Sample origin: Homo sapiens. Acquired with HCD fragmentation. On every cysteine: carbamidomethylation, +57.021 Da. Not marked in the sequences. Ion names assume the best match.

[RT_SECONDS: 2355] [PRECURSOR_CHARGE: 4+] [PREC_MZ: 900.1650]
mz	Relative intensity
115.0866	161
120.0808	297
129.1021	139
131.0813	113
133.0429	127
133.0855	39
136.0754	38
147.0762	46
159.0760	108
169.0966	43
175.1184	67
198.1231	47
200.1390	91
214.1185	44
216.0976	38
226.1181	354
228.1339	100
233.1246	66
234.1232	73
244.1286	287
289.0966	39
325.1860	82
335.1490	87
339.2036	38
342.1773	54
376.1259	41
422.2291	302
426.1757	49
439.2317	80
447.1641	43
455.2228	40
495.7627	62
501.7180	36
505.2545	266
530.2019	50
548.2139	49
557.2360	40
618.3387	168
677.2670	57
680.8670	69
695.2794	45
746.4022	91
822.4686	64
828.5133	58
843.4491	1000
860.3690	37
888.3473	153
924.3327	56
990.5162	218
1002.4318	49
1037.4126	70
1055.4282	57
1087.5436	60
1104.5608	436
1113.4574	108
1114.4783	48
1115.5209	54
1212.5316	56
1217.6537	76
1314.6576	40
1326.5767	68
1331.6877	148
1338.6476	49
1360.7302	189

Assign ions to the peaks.
immonium F (120.0808); a2 (131.0813); immonium C(cam) (133.0429); b2 (159.0760); y1 (175.1184); int. PQ-CO (198.1231); int. QV-CO (200.1390); int. VN (214.1185); b3 (216.0976); int. PQ (226.1181); int. QV (228.1339); int. DK (244.1286); int. AGC (289.0966); int. LPN (325.1860); y2 (335.1490); int. PQL (339.2036); int. QVN (342.1773); b4 (376.1259); y7++ (422.2291); int. PQVN (439.2317); b5 (447.1641); int. PNDK (455.2228); y8++ (495.7627); y4 (505.2545); b6-H2O (530.2019); b6 (548.2139); y5 (618.3387); b7-H2O (677.2670); b7 (695.2794); y6 (746.4022); y7 (843.4491); b9-H2O (924.3327); y8 (990.5162); b10-H2O (1037.4126); b10 (1055.4282); y9-NH3 (1087.5436); y9 (1104.5608); y10 (1217.6537); y11-NH3 (1314.6576); y11 (1331.6877)

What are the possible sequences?
* SAGCATFCSLPNDKEGSCPQVNINFPQLGLCR: very high, 99%

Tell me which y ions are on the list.
y1, y2, y4, y5, y6, y7, y8, y9, y10 and y11.

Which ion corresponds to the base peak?
m/z: 843.4491 | Ion: y7 | Description: the last 7 residues (PQLGLCR), charge 1+